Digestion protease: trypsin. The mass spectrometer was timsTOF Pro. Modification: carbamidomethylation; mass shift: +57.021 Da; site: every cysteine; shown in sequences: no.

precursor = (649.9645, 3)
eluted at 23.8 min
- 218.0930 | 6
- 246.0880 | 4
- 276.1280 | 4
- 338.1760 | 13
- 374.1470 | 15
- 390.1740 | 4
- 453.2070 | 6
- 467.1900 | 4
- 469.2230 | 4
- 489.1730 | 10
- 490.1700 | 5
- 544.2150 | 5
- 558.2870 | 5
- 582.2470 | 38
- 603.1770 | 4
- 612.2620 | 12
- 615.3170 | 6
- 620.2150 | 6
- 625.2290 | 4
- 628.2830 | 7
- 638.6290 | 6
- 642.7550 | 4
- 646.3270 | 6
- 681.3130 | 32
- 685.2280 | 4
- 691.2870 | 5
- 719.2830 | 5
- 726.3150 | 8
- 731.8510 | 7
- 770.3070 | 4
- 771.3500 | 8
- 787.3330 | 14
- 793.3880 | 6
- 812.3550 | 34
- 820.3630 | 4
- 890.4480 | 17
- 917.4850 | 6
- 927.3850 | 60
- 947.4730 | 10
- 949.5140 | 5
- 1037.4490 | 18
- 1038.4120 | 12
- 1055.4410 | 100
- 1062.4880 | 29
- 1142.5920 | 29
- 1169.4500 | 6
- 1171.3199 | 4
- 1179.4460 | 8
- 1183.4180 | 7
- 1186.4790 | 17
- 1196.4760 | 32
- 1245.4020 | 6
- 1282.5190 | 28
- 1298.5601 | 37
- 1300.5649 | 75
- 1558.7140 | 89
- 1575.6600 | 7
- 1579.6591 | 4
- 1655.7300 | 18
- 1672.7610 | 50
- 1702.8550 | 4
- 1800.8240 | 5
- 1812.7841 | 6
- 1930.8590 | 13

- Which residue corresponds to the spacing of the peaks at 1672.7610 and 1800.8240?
  Peak-to-peak difference 128.0630; matches glutamine (Q), residue mass 128.0586.

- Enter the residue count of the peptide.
  A total of 17 residues.

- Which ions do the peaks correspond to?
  {"646.3270": "y5", "793.3880": "y6 +F", "890.4480": "y7 +P", "947.4730": "y8 +G", "1062.4880": "y9 +D", "1558.7140": "y14", "1672.7610": "y15 +N", "1800.8240": "y16 +Q", "276.1280": "b2 +FQ", "390.1740": "b3 +N", "787.3330": "b7", "338.1760": "y3-NH3", "771.3500": "y14-NH3++", "1655.7300": "y15-NH3", "469.2230": "b4-H2O", "770.3070": "b7-NH3", "1575.6600": "b14-H2O", "612.2620": "PENGVD internal"}

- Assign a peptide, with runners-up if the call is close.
  FQNPENGVDGPFQYAHK 99%
Apparently also in the isolation window: NMQDMVEDYR, 2+, precursor 650.76. Ions: b2 246.0880, b3 374.1470, y3 453.2070, b4 489.1730, y4 582.2470, b5 620.2150, y5 681.3130, b6 719.2830, y6 812.3550, y7 927.3850, y8 1055.4410, y9 1186.4790